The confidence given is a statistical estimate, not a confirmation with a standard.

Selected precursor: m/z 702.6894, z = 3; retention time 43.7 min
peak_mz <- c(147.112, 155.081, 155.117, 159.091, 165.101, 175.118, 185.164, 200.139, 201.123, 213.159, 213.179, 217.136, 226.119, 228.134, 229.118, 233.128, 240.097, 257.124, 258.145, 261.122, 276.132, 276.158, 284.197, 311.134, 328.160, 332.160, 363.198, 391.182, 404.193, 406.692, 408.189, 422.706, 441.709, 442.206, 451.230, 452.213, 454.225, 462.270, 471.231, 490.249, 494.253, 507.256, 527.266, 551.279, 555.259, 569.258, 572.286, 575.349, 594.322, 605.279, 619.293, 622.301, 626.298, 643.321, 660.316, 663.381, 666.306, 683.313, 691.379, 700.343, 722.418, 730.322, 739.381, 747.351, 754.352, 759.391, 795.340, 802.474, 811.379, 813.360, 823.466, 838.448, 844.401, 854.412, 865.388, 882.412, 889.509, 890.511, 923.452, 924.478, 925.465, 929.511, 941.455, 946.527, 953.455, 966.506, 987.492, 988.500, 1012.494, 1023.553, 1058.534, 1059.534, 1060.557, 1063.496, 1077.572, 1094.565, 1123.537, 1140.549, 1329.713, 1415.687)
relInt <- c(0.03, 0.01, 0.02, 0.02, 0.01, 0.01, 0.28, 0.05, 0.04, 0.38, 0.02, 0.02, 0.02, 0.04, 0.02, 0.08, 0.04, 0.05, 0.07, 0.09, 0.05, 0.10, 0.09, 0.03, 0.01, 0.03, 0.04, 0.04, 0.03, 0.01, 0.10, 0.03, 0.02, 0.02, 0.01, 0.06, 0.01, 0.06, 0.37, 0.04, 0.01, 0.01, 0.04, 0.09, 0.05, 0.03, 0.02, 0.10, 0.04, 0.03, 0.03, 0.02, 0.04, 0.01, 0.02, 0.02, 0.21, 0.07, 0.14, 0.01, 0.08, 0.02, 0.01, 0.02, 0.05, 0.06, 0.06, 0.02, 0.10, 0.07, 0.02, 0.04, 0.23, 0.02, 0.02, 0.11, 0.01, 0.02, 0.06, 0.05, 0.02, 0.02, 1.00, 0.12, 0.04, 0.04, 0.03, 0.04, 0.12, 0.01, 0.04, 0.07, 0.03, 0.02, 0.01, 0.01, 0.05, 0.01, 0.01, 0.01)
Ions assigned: 147.112: y1; 276.158: y2; 391.182: y3; 490.249: y4; 619.293: y5; 747.351: y6; 844.401: y7; 422.706: y7(2+); 941.455: y8; 471.231: y8(2+); 1012.494: y9; 1140.549: y10; 1415.687: y12; 213.159: b2; 284.197: b3; 691.379: b6; 838.448: b7; 966.506: b8; 1094.565: b9; 258.145: y2-18; 730.322: y6-17; 923.452: y8-18; 626.298: y11-17(2+); 185.164: a2; 663.381: a6; 201.123: int EV-28; 226.119: int PQ; 229.118: int EV; 233.128: int PY-28; 257.124: int QQ; 261.122: int PY; 276.132: int FQ; 328.160: int QQA; 332.160: int APY; 404.193: int FQQ; 408.189: int PYF; 452.213: int PPQE; 551.279: int PPQEV; 555.259: int PYFF; 569.258: int PQEVD; 666.306: int PPQEVD; 683.313: int PYFFQ; 811.379: int PYFFQQ
ID: VLAPYFFQQAPPQEVDEK (confidence 0.99)
PTMs: none
Chemical formula: C99H144N22O29
Calculated mass: 2105.0470 Da
Cleavages seen: 14 of 17
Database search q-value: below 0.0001
Source protein: Transmembrane protein 208 (NEZAVI_LOCUS1001, A0A9P0E932)
Location: 141-158
Measured neutral mass: 2105.046 Da
Residues the ladder does not order: V1-L2, P4-F6
Probable co-eluting peptide: KTESVDVLDAVGSNIIVSTR (3+, m/z 701.71): 175.118: y1; 363.198: y3; 575.349: y5; 660.316: b6; 759.391: b7; 802.474: y7; 889.509: y8; 946.527: y9; 987.492: b9; 1058.534: b10

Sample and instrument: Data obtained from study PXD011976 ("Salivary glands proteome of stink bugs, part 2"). The sample material stems from Nezara viridula. Experimental condition: material: salivary glands; sex and stage: mature female; extract: soluble protein extract, trypsin digest. The peptides result from digestion with trypsin. MS used: Q Exactive Plus.